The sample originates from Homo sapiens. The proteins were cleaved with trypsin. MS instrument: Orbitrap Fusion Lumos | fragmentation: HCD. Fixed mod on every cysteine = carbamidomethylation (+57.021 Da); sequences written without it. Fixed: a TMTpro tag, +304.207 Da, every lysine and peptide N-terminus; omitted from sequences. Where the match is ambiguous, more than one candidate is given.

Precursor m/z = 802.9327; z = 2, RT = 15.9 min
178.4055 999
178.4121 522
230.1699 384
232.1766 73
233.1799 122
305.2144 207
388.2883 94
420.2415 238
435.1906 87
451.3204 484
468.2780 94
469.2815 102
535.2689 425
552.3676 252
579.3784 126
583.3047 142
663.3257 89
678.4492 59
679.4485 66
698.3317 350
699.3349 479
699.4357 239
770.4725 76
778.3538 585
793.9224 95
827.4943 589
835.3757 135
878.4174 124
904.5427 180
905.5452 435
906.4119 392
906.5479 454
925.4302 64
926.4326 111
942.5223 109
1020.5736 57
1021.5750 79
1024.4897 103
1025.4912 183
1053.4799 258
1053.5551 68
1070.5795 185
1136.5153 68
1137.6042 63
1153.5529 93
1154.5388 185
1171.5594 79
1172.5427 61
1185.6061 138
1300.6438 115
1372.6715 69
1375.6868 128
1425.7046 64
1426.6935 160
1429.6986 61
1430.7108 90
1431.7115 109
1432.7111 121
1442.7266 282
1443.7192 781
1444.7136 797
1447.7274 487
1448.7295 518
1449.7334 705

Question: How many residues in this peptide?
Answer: Number of residues: 9.

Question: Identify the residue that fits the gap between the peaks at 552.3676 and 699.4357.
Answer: Observed 147.0681, residue mass 147.0684, matched to phenylalanine (F).

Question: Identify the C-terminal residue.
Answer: K (lysine).

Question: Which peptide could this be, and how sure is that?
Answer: DDQDGAFTK, 90%

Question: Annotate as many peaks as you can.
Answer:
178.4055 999 none
178.4121 522 none
230.1699 384 none
232.1766 73 none
233.1799 122 none
305.2144 207 whole tag
388.2883 94 none
420.2415 238 b1
435.1906 87 none
451.3204 484 y1
468.2780 94 none
469.2815 102 none
535.2689 425 b2
552.3676 252 y2
579.3784 126 none
583.3047 142 none
663.3257 89 b3
678.4492 59 none
679.4485 66 none
698.3317 350 none
699.3349 479 none
699.4357 239 y3
770.4725 76 y4
778.3538 585 b4
793.9224 95 p-H2O++
827.4943 589 y5
835.3757 135 b5
878.4174 124 a6
904.5427 180 none
905.5452 435 none
906.4119 392 b6
906.5479 454 none
925.4302 64 none
926.4326 111 none
942.5223 109 y6
1020.5736 57 none
1021.5750 79 none
1024.4897 103 none
1025.4912 183 a7
1053.4799 258 b7
1053.5551 68 y7-NH3
1070.5795 185 y7
1136.5153 68 b8-H2O
1137.6042 63 none
1153.5529 93 none
1154.5388 185 b8
1171.5594 79 none
1172.5427 61 none
1185.6061 138 y8
1300.6438 115 none
1372.6715 69 none
1375.6868 128 none
1425.7046 64 none
1426.6935 160 none
1429.6986 61 none
1430.7108 90 none
1431.7115 109 none
1432.7111 121 none
1442.7266 282 none
1443.7192 781 none
1444.7136 797 none
1447.7274 487 none
1448.7295 518 none
1449.7334 705 none

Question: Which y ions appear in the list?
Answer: y1, y2, y3, y4, y5, y6, y7 and y8.